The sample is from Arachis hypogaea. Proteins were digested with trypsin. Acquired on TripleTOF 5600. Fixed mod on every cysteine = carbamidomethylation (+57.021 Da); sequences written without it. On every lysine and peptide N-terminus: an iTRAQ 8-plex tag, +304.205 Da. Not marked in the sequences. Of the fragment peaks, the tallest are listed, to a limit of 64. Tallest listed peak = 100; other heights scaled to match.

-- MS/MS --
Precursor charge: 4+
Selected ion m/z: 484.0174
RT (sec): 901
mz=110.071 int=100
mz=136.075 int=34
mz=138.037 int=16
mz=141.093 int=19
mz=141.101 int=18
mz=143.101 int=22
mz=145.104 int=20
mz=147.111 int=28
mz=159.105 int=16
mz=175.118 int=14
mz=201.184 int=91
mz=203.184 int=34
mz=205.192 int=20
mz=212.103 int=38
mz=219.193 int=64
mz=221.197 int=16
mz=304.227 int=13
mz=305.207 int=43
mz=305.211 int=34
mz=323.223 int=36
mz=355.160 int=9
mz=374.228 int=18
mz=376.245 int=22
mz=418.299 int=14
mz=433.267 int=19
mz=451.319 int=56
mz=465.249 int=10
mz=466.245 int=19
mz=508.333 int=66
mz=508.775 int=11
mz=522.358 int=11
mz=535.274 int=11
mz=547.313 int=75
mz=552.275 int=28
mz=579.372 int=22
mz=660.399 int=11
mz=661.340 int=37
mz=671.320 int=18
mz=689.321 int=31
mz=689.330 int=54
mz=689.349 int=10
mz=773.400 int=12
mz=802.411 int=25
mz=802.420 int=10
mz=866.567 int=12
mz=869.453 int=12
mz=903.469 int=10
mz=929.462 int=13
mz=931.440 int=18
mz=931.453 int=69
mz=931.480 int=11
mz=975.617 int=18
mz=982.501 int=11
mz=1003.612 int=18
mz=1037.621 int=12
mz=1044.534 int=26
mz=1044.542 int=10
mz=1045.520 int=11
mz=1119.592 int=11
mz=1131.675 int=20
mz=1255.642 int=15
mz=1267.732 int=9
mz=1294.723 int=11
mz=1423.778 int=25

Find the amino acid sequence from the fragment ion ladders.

With m/z 484.0174 and charge 4+, the precursor has a neutral mass of 1932.040 Da.

The y series goes from the C-terminus, and its starting value is water plus a proton (19.018):
y1 451.319: +432.301 = K(+304.21)
y2 508.333: +57.014 = G
y3 579.372: +71.039 = A
y? 1131.675: +552.303 = residues left unassigned
Delta mass, final y ion to intact peptide (MH+): 801.37 = residues left unassigned

b-ion series, N-terminus onward, starting at 1.007 (a proton):
b1 465.249: +464.242 = C(+57.02) with the terminal +304.21
b2 552.275: +87.026 = S
b3 689.330: +137.055 = H
b4 802.420: +113.090 = L/I
b5 931.453: +129.033 = E
b6 1044.542: +113.089 = L/I
b8 1255.642: +211.100 = a gap that may be N + P (this step gives no order)

Joining the ladders at b 1255.642 and y 579.372: 99.04 = V

These steps get as far as CSHLEL<211.100>VAGK, leaving the gaps open. Mass does not tell L from I, so L stands for either.

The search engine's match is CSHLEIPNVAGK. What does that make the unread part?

The gap of 211.100 is PN, calculated 211.096.
Calculated mass 1932.071 Da; observed 1932.040 Da.

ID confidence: 0.99
Marked peaks: 110.071 [immonium H], 305.211 [intact tag], 451.319 [y1], 465.249 [b1], 508.333 [y2], 552.275 [b2], 579.372 [y3], 661.340 [a3], 671.320 [b3-H2O], 689.330 [b3], 802.420 [b4], 903.469 [a5], 931.453 [b5], 1044.542 [b6], 1131.675 [y8], 1255.642 [b8]